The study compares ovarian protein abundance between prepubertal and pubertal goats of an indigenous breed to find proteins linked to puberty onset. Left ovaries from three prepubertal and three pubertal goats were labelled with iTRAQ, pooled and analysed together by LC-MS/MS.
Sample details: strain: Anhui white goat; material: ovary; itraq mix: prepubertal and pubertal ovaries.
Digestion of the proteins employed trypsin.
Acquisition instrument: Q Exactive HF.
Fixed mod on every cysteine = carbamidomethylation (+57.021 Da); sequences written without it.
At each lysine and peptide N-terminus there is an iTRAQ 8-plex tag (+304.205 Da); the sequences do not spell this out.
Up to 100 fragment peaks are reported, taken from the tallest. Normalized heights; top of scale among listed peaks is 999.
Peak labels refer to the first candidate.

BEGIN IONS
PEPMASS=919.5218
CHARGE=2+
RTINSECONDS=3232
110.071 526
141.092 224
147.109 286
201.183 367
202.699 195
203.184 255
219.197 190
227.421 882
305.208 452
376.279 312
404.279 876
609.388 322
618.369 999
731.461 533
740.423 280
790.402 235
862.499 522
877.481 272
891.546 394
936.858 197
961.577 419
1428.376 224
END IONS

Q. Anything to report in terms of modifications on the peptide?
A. No, none to report.

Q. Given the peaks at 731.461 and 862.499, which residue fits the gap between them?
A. Between the peaks lies a gap of 131.038, matching methionine (M), for which the residue mass is 131.040.

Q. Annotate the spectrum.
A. 110.071: imm(H); 376.279: a1+; 404.279: b1+; 609.388: y3+; 618.369: b3+; 731.461: b4+; 740.423: y4+; 862.499: b5+; 877.481: y5+; 961.577: b6+

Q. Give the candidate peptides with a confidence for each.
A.
#1 VVDLMVHMASK	99%

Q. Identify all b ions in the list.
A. b1, b3, b4, b5 and b6.